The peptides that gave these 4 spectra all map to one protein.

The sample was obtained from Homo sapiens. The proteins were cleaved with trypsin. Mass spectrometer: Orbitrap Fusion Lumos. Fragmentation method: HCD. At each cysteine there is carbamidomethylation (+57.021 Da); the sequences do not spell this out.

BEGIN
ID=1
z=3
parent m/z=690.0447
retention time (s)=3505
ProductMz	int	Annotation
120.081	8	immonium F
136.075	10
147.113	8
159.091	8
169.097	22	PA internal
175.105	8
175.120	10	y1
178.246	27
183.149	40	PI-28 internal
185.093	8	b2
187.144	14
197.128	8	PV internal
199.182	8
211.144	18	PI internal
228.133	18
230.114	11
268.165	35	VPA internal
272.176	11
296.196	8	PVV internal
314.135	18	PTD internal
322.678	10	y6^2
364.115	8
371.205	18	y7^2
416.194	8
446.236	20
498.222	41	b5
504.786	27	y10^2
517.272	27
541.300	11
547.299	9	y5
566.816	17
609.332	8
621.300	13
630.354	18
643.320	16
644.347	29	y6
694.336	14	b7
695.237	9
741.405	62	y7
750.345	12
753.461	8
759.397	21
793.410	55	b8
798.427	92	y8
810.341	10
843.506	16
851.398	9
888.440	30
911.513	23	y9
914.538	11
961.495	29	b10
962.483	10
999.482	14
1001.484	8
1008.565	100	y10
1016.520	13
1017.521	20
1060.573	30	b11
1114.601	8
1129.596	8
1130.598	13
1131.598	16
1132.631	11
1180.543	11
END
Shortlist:
#1 PSPTDPVVPAVPIGPPPAGFR (very strong, 99%)

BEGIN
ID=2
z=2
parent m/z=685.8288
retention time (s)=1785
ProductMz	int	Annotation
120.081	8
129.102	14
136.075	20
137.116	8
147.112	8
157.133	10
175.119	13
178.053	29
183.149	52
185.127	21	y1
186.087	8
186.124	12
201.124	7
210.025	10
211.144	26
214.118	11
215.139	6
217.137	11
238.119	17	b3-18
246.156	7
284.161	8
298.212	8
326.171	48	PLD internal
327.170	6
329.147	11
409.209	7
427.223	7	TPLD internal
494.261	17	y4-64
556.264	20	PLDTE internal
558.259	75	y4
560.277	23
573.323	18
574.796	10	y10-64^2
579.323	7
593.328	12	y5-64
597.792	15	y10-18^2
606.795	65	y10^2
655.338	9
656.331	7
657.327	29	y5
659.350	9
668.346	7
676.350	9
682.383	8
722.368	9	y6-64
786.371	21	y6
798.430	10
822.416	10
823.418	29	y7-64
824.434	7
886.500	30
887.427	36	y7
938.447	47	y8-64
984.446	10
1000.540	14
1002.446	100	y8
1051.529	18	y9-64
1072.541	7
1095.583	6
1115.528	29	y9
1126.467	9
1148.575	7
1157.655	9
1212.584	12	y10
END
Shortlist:
#1 GTPLDTEVPM(+15.99)ER(+10.01) (very strong, 98%)

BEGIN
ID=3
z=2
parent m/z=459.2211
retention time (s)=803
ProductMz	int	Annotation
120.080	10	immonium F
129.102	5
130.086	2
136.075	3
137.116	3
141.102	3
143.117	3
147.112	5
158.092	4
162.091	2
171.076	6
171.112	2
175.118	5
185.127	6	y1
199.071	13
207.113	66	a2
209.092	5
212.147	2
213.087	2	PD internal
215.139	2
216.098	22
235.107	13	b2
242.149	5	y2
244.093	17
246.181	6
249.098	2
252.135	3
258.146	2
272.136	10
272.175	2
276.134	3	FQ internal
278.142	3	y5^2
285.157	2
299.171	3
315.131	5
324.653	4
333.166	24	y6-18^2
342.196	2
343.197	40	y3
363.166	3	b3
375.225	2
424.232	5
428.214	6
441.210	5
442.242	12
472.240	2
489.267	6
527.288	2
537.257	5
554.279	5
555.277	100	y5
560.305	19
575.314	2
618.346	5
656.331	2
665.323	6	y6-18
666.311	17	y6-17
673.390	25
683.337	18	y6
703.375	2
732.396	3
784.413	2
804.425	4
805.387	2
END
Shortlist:
#1 SFQPDTGR(+10.01) (very strong, 98%)

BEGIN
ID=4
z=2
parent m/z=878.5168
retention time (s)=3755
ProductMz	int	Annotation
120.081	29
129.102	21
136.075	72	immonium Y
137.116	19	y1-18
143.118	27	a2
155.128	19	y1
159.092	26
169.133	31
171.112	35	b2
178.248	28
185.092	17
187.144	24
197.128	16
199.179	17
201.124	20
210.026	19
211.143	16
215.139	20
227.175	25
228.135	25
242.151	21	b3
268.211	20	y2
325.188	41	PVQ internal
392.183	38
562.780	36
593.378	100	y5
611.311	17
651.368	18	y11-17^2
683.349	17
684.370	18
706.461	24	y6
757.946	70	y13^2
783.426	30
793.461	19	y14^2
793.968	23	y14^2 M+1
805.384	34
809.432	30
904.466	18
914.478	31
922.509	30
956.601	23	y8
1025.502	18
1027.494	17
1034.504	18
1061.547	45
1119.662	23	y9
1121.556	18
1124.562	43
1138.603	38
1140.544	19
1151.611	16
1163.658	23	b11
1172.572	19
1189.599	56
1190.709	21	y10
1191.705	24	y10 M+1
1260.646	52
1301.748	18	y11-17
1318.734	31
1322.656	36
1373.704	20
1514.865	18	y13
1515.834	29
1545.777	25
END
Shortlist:
#1 GLAPVQAYLHIPDIIK(+8.01) (very strong, 99%)

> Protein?
Pyruvate carboxylase, mitochondrial (PC, P11498).

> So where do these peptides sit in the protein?
GLAPVQAYLHIPDIIK (89-104), SFQPDTGR (386-393), PSPTDPVVPAVPIGPPPAGFR (522-542), GTPLDTEVPMER (819-830).

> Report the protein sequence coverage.
covered=57; length=1178 residues; coverage=5%